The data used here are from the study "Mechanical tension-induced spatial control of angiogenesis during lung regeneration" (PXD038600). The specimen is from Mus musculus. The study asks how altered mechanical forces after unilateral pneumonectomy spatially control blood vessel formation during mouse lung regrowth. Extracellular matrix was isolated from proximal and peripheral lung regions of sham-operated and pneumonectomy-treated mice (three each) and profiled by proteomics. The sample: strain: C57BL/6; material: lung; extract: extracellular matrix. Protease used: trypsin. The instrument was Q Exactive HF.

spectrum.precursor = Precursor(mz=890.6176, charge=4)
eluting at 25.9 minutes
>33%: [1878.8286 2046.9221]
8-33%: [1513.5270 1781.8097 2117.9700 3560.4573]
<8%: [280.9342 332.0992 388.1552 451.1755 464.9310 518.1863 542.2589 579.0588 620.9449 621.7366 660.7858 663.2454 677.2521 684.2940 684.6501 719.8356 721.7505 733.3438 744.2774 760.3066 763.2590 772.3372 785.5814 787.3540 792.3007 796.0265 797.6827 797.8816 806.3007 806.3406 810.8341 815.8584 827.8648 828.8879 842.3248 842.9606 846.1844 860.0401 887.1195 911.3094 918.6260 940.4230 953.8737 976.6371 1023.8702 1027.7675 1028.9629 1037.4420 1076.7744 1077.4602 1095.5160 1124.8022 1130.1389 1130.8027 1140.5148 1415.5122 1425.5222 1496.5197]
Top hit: GNC(+57.02)FC(+57.02)YGHASQC(+57.02)APAPGAPAHAEGM(+15.99)VHGAC(+57.02)IC(+57.02)K
ID confidence: 90%
Formula: C146H219N47O46S6 | Intensity explained: 56% | Bonds covered: 8 of 32 | Protein: Laminin subunit beta-2 (Lamb2, Q61292) | Protein's organism: Mus musculus | Measured neutral mass: 3558.441 Da | Order not shown by the fragments: G1-N2, C5-C12, P14-A15, G17-A18, P19-K33
Annotation: y17+ = 1781.8097, y18+ +P = 1878.8286, y20+ +PA = 2046.9221, y21+ +A = 2117.9700, y29+++ = 1027.7675, y30+++ +F = 1076.7744, y31+++ +C(+57.02) = 1130.1389, b3+ +GNC(+57.02) = 332.0992, b12++ = 721.7505, b13+ +A = 1513.5270, b18++ = 953.8737, b13-NH3+ = 1496.5197